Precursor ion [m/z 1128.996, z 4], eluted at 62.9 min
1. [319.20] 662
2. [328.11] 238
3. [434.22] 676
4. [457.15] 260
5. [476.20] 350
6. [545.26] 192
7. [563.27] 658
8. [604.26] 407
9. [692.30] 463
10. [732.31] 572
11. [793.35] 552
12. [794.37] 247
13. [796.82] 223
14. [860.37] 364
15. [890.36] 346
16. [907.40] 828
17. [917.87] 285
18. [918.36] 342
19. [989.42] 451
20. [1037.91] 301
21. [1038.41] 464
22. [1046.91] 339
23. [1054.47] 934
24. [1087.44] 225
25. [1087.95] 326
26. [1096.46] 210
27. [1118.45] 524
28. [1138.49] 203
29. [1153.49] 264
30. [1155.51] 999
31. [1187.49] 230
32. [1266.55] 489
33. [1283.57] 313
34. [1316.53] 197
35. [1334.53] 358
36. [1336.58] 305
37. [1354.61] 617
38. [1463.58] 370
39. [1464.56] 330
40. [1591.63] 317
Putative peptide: [Carbamidomethyl]-SGHHQQQEESEEQNEGNSVLSGFSSEFLAQTFNTEEDTAK
Reliability: 75%
Other possibilities: nothing close
Precursor neutral mass: 4511.955 Da
What each peak is: 319.20 [y3] | 434.22 [y4] | 563.27 [y5] | 692.30 [y6] | 793.35 [y7] | 907.40 [y8] | 1054.47 [y9] | 1155.51 [y10] | 1283.57 [y11] | 1354.61 [y12] | 476.20 [b4] | 604.26 [b5] | 732.31 [b6] | 860.37 [b7] | 989.42 [b8] | 1118.45 [b9] | 1334.53 [b11] | 1463.58 [b12] | 1591.63 [b13] | 917.87 [b15(2+)] | 1046.91 [b18(2+)] | 1096.46 [b19(2+)] | 545.26 [y5-H2O] | 890.36 [y8-NH3] | 1138.49 [y10-NH3] | 1266.55 [y11-NH3] | 1336.58 [y12-H2O] | 1187.49 [b10-H2O] | 1316.53 [b11-H2O] | 1037.91 [b18-H2O(2+)] | 1038.41 [b18-NH3(2+)] | 1087.44 [b19-H2O(2+)] | 1087.95 [b19-NH3(2+)]

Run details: The peptides come from proteins digested with trypsin. Peptides were fragmented with HCD.